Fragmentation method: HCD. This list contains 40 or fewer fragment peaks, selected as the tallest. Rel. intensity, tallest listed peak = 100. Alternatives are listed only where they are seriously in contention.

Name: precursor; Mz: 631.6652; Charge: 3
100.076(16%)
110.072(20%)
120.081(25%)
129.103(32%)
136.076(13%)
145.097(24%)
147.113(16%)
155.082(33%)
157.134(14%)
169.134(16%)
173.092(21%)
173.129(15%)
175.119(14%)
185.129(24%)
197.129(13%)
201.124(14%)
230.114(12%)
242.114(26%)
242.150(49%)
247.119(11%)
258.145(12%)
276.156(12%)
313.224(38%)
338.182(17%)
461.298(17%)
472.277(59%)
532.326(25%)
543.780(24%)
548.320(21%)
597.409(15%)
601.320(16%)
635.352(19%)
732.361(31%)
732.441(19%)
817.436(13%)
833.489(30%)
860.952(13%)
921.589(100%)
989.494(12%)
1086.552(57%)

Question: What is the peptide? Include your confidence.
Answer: ATSPISHLPGSLMEPVEK, 99%

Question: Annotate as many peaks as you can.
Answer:
  147.11 y(1)
  276.16 y(2)
  472.28 y(4)
  601.32 y(5)
  732.36 y(6)
  989.49 y(9)
  1086.55 y(10)
  543.78 y(10)(2+)
  817.44 y(15)(2+)
  860.95 y(16)(2+)
  173.09 b(2)
  129.10 y(1)-H2O
  258.15 y(2)-H2O
  155.08 b(2)-H2O
  242.11 b(3)-H2O
  145.10 a(2)
  169.13 int PV-CO
  173.13 int IS-CO
  197.13 int PV
  201.12 int IS
  338.18 int ISH
  548.32 int PISHL
  110.07 imm(H)

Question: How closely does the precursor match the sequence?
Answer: The calculated m/z is 631.6644, so the error is +1.3 ppm.

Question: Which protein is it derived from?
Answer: FAST kinase domain-containing protein 4 (TBRG4, Q969Z0), residues 43 to 60.

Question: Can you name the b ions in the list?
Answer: b2.